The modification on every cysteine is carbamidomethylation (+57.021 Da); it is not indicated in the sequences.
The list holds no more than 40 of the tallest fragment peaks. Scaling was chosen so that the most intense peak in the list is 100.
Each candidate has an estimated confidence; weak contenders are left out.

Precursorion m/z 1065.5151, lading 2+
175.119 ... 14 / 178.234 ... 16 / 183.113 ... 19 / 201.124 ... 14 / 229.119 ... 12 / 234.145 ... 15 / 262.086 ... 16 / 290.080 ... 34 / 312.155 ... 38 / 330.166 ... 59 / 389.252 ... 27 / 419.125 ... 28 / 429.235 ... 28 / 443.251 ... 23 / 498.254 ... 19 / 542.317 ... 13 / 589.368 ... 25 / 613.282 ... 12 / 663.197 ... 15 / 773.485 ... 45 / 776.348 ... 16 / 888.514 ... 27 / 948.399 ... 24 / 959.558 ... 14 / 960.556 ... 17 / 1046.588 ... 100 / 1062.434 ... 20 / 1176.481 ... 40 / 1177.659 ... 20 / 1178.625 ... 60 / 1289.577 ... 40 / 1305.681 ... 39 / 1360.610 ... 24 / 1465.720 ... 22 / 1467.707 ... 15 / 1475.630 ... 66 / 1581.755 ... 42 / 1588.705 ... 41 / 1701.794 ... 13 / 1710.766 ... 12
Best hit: VTEVLIDAINNGDYDTYSK [firm, 99%]
Modified residues: none | Backbone bonds with an ion: 14 of 18 | Source protein: calcium/calmodulin-dependent protein kinase (LOC113502491, A0A7E5WIA4) | Species: Trichoplusia ni | Order taken from the database: V1-T2, G12-D13, T16-Y17, S18-K19
Labelled peaks:
- b2-18, 183.11
- b2, 201.12
- internal-EV, 229.12
- y2, 234.15
- b3-18, 312.16
- b3, 330.17
- b4, 429.24
- internal-TEVL, 443.25
- y4, 498.25
- b5, 542.32
- y5, 613.28
- y6, 776.35
- y8, 948.40
- y9, 1062.43
- y10, 1176.48
- y11, 1289.58
- y12, 1360.61
- y13, 1475.63
- y14, 1588.71
- y15, 1701.79

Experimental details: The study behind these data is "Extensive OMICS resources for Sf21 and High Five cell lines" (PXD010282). The study covers Spodoptera frugiperda and Trichoplusia ni. Conditions of this sample: strain: High Five; material: cells; extract: tryptic peptides, high pH reversed-phase prefractionated; method: MaxQuant Andromeda peak list, HCD FTMS. Cleavage enzyme: trypsin. Processing: isotope clusters collapsed and converted to charge 1; other peaks left as measured.